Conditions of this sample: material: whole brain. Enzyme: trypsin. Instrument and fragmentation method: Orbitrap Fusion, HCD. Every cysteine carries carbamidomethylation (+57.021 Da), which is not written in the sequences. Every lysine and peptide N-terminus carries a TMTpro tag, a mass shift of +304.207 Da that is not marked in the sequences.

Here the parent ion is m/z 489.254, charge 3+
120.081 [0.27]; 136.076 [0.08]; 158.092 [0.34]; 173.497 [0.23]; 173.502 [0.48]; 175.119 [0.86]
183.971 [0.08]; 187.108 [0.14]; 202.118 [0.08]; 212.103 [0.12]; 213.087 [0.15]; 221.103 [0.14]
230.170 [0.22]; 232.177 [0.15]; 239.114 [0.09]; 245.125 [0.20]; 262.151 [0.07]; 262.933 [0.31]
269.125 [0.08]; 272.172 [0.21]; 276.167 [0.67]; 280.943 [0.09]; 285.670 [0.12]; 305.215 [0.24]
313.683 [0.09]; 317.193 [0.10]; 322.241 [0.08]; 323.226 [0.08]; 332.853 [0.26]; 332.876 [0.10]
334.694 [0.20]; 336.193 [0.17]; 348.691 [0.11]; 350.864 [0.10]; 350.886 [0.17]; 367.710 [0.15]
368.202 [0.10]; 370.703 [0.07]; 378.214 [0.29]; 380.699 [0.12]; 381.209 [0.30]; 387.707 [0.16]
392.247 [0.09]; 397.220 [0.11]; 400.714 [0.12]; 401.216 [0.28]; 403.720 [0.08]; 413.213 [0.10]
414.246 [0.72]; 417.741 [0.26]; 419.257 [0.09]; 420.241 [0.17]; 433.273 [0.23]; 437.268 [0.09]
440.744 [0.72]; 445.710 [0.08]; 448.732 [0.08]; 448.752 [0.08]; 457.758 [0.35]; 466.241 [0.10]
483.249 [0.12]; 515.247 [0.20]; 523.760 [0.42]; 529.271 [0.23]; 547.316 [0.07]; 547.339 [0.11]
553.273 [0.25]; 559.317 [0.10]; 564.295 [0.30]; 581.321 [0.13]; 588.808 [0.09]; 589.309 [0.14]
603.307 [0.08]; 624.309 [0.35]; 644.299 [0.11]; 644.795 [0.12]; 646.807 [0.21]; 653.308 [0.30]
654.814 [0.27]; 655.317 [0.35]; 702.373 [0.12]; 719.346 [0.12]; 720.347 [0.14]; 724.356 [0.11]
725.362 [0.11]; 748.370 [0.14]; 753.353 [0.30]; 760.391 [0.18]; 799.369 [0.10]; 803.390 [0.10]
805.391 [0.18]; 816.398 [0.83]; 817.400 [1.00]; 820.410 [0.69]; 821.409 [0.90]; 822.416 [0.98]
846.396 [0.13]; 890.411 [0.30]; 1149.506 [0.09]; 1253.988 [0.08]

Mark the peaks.
175.119 [y1 +R], 262.151 [y2 +S], 466.241 [y4 +GF], 553.273 [y5 +S], 624.309 [y6 +A], 753.353 [y7 +E], 890.411 [y8 +H], 445.710 [y8²⁺], 523.760 [y9²⁺ +R], 420.241 [b1 +D], 529.271 [b7²⁺], 158.092 [y1-NH3], 245.125 [y2-NH3], 515.247 [y9-NH3²⁺], 559.317 [b2-NH3], 348.691 [b3-NH3²⁺], 413.213 [b4-NH3²⁺], 448.732 [b5-NH3²⁺], 392.247 [a1], 483.249 [prec-H2O³⁺], 120.081 [imm F], 305.215 [whole tag]

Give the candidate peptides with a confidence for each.
DRHEASGFSR
Certainty: confident, 99%

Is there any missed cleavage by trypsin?
1 missed, following R2.

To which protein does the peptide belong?
Splicing factor 45 (Rbm17, Q6AY02), residues 140 to 149.